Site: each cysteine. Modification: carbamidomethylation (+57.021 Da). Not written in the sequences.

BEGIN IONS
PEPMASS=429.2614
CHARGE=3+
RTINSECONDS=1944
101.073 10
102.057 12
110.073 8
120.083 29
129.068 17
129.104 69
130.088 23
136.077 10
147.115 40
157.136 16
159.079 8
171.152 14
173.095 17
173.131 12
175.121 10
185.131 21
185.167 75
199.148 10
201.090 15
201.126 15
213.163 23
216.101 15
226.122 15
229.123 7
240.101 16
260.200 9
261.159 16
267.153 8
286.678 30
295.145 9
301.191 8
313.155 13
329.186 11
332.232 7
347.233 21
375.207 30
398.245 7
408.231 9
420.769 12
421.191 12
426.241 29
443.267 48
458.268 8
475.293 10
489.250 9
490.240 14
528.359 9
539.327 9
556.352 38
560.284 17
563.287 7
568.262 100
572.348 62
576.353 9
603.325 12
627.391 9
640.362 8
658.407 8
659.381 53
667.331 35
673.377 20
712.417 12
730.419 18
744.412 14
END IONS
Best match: KVSQLASPQSLK
Match confidence: 99%
PTMs: none
Precursor mass error: +17.3 ppm
Share of listed intensity explained: 42%
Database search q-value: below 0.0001
Neutral mass: 1284.762 Da
Stretches of unproven order: K1-Q4
Fragment assignments: y_1 +K = 147.12; y_2 +L = 260.20; y_3 +S = 347.23; y_4 +Q = 475.29; y_5 +P = 572.35; y_5++ = 286.68; y_6 +S = 659.38; y_7 +A = 730.42; b_4 = 443.27; b_5 +L = 556.35; b_6 +A = 627.39; y_1-H2O = 129.10; y_1-NH3 = 130.09; y_4-NH3 = 458.27; b_4-NH3 = 426.24; b_5-NH3 = 539.33; a_5 = 528.36; internal SPQ-H2O = 295.15; internal SPQ = 313.16; internal SQL = 329.19; immonium Q = 101.07

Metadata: The sample: material: bacterial cells; medium: meat simulation medium; time: exponential growth phase. Peptides were generated by digestion with trypsin. Instrument: Q Exactive HF-X; fragmentation: HCD.